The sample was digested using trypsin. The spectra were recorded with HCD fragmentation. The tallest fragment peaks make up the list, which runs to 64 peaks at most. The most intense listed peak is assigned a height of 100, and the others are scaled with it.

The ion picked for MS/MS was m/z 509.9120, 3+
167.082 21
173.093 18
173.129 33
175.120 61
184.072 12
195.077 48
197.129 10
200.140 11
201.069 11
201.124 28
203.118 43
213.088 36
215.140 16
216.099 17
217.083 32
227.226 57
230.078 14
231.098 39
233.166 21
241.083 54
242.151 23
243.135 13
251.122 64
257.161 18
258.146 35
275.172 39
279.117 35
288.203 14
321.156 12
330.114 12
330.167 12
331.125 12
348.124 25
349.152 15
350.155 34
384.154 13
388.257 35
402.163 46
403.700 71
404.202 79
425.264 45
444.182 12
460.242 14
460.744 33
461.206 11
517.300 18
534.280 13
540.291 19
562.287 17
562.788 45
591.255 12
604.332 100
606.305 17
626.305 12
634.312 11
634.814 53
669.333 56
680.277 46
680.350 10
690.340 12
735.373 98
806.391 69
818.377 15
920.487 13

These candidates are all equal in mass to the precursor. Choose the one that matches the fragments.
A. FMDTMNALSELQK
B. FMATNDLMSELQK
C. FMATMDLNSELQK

Candidate B: FMATNDLMSELQK. How many b and y ions match? 5 for A, 8 for B and 6 for C.

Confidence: 99%
Peak annotations: a2 251.122, y2-H2O 257.161, y2-NH3 258.146, y2 275.172, b2 279.117, int. MSE-H2O 330.114, int. SEL 330.167, int. TND 331.125, int. MSE 348.124, b3 350.155, y3 388.257, int. ATND 402.163, int. LMSE 461.206, y4 517.300, y5 604.332, b6 680.277, y6 735.373